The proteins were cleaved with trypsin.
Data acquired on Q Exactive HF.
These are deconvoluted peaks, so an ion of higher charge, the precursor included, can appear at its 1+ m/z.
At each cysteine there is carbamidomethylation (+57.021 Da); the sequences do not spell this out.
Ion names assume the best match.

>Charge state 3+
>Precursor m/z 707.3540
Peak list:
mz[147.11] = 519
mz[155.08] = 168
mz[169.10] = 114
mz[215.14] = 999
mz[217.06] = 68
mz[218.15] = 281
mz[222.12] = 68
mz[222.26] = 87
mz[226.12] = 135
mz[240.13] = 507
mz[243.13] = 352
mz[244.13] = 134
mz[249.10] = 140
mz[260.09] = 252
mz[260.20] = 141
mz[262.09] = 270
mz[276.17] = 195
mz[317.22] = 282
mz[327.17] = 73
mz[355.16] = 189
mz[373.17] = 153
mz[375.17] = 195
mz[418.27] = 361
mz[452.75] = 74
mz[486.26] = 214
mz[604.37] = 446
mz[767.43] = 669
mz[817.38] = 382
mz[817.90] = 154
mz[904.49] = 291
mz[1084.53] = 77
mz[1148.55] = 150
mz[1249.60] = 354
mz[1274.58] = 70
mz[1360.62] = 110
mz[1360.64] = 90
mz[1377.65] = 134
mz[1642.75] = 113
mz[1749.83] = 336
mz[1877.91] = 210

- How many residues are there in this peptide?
  Its length is 19 residues.

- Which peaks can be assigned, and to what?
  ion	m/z
a2	215.14
y7	767.43
y1	147.11
y6	604.37
y4	418.27
y11	1249.60
b2	243.13
y16	1749.83
y8	904.49
y3	317.22
int. DGS	260.09
b4	486.26
y17	1877.91
int. EKD-H2O	355.16
y15++	817.90
int. EKD	373.17
y10	1148.55
y2	260.20
int. KD	244.13
y12-NH3	1360.64
y8++	452.75

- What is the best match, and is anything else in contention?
  #1 LEKDGSIQTDEHYSVTGLK | 99%

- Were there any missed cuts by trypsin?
  The sequence shows 1: after K3.

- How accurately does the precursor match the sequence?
  The deviation from the calculated m/z of 707.3551 is -1.5 ppm.

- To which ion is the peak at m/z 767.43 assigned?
  The peak at m/z 767.43 is assigned to y7, which represents the last 7 residues (YSVTGLK), charge 1+.

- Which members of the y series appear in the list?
  y1, y2, y3, y4, y6, y7, y8, y10, y11, y15, y16 and y17.